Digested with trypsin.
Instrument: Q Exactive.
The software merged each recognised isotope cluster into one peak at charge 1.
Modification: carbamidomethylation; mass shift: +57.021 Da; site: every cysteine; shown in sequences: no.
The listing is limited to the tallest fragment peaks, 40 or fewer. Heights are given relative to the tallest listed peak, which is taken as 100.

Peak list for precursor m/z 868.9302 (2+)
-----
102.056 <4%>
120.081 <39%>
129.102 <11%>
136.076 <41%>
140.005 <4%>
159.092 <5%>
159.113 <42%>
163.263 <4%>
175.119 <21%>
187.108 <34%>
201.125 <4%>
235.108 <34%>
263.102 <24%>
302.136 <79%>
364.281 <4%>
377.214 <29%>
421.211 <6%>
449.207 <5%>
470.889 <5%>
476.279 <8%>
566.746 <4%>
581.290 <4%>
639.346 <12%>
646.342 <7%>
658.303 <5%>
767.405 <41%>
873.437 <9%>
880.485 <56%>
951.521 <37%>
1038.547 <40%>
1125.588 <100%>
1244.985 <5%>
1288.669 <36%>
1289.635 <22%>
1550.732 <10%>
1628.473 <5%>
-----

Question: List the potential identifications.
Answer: SVDFYSSAIQYVTTR [99%]

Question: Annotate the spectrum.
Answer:
- y10+, 1125.59
- b3+, 302.14
- y7+, 880.49
- a2+, 159.11
- y6+, 767.41
- Imm-Y, 136.08
- y9+, 1038.55
- Imm-F, 120.08
- y8+, 951.52
- y11+, 1288.67
- int. DF-CO, 235.11
- b2+, 187.11
- y3+, 377.21
- int. DF, 263.10
- y1+, 175.12
- y5+, 639.35
- y13+, 1550.73
- y4+, 476.28
- a4+, 421.21
- b4+, 449.21
- int. VT, 201.13

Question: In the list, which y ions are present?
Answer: y1, y3, y4, y5, y6, y7, y8, y9, y10, y11 and y13.

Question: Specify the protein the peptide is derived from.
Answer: Uncharacterized protein (Tb06.28P18.830, Q585M8), residues 39 to 53.